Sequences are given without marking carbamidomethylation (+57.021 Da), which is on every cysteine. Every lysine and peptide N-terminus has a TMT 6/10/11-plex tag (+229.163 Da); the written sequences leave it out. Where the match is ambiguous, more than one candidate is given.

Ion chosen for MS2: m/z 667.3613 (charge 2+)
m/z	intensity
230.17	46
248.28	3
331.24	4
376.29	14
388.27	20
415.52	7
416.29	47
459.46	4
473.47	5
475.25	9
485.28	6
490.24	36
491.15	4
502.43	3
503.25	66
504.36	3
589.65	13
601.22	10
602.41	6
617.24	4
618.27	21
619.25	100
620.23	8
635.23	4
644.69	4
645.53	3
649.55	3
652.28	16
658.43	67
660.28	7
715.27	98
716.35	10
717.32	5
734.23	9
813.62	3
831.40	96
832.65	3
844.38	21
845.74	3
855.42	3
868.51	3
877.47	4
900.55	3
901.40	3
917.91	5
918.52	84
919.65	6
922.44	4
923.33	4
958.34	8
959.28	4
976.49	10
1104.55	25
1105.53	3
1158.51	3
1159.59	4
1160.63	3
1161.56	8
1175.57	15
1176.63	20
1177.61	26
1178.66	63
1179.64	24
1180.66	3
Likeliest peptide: WSPDENK
Match confidence: 0.99
Modified residues: only the fixed ones | Theoretical neutral mass: 1332.7080 Da | Precursor mass error: +0.1 ppm | Intensity explained: 63% | Cleavages seen: 6 of 6 | Protein: Arp2/3 complex 41 kDa subunit (PAPYR_2099, A0ABQ8USK1) | Location: 121-127 | Species: Paratrimastix pyriformis | Precursor neutral mass: 1332.708 Da | Order taken from the database: none
Assigned peaks:
230.17	46	?
248.28	3	?
331.24	4	?
376.29	14	y1+
388.27	20	a1+
415.52	7	?
416.29	47	b1+ or y5++
459.46	4	?
473.47	5	?
475.25	9	a2+
485.28	6	b2-H2O+
490.24	36	y2+
491.15	4	y2+ isotope
502.43	3	?
503.25	66	b2+
504.36	3	b2+ isotope
589.65	13	?
601.22	10	?
602.41	6	?
617.24	4	?
618.27	21	?
619.25	100	y3+
620.23	8	y3+ isotope
635.23	4	?
644.69	4	?
645.53	3	?
649.55	3	?
652.28	16	?
658.43	67	precursor-H2O++
660.28	7	?
715.27	98	b4+
716.35	10	?
717.32	5	?
734.23	9	y4+
813.62	3	?
831.40	96	y5+
832.65	3	?
844.38	21	b5+
845.74	3	?
855.42	3	?
868.51	3	?
877.47	4	?
900.55	3	?
901.40	3	?
917.91	5	?
918.52	84	y6+
919.65	6	y6+ isotope
922.44	4	?
923.33	4	?
958.34	8	b6+
959.28	4	b6+ isotope
976.49	10	?
1104.55	25	?
1105.53	3	?
1158.51	3	?
1159.59	4	?
1160.63	3	?
1161.56	8	?
1175.57	15	?
1176.63	20	?
1177.61	26	?
1178.66	63	?
1179.64	24	?
1180.66	3	?

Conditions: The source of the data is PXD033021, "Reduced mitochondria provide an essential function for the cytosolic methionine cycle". The sample derives from Paratrimastix pyriformis. The sample: material: cells; tmt channels: differential centrifugation subcellular fractions (LOPIT). Proteolytic enzyme: trypsin. The measurements used Orbitrap Fusion as the mass spectrometer and CID for fragmentation. Fragment masses are of low resolution, good to about 0.5 m/z.